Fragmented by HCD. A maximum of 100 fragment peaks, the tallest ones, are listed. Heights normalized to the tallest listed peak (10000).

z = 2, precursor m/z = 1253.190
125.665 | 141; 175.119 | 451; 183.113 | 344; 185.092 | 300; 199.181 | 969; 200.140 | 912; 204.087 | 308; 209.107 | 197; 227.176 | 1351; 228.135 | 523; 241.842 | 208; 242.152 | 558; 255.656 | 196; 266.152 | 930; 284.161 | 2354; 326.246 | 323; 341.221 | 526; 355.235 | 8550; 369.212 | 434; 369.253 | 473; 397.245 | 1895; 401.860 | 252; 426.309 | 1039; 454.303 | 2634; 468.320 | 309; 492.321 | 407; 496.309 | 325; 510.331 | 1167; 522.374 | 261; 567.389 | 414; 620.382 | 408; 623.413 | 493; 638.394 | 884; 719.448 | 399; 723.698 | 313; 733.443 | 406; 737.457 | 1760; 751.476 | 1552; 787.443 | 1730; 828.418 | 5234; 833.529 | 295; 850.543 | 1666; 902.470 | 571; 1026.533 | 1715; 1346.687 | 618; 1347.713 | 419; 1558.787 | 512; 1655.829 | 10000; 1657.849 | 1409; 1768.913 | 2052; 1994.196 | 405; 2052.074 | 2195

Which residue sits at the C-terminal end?
It is arginine (R).

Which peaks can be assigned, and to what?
{"y1 +R": 175.119, "y7": 787.443, "y8 +D": 902.470, "y12": 1346.687, "y14 +PD": 1558.787, "y15 +P": 1655.829, "y15++": 828.418, "y16 +L": 1768.913, "y19 +PSV": 2052.074, "y19++": 1026.533, "b2 +LL": 227.176, "b3 +Q": 355.235, "b4 +V": 454.303, "b6 +PS": 638.394, "b7 +V": 737.457, "b8 +L": 850.543, "b6-H2O": 620.382, "b7-H2O": 719.448, "a2": 199.181, "a4": 426.309, "internal PS": 185.092, "internal QV-CO": 200.140, "internal QV": 228.135, "internal LQ": 242.152, "internal VPS-H2O": 266.152, "internal VPS": 284.161, "internal LQV": 341.221, "internal PSVL": 397.245}

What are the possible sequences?
LLQVPSVLPPDTETLDLSGNQLR
Probability: 99%

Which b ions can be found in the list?
b2, b3, b4, b6, b7 and b8.

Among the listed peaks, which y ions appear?
y1, y7, y8, y12, y14, y15, y16 and y19.

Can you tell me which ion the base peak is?
m/z 1655.829 is y15: the last 15 residues (PPDTETLDLSGNQLR), charge 1+.